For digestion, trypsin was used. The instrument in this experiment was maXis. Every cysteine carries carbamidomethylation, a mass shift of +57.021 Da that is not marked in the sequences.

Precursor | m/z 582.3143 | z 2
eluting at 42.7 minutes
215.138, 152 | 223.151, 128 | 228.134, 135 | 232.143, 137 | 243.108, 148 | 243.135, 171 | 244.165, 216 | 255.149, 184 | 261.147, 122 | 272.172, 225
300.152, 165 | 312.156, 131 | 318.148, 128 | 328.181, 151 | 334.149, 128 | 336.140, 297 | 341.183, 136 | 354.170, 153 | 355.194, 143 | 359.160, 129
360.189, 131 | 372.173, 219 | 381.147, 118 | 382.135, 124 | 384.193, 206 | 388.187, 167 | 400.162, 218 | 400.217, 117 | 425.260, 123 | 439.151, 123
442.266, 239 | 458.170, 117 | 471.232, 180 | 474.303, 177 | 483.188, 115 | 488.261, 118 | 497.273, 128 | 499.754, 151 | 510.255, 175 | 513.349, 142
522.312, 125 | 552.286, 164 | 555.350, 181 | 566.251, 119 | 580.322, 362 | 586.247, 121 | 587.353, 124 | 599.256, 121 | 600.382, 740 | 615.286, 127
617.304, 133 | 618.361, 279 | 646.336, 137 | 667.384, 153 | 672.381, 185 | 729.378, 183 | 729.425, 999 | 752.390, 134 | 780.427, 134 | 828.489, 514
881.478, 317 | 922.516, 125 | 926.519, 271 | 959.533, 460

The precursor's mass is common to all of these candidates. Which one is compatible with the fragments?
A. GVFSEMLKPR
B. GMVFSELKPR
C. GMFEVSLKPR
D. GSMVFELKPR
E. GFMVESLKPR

Answer: E

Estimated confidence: almost certain
Matched peaks:
* 729.425 = y6
* 600.382 = y5
* 828.489 = y7
* 959.533 = y8
* 336.140 = b3
* 272.172 = y2
* 513.349 = y4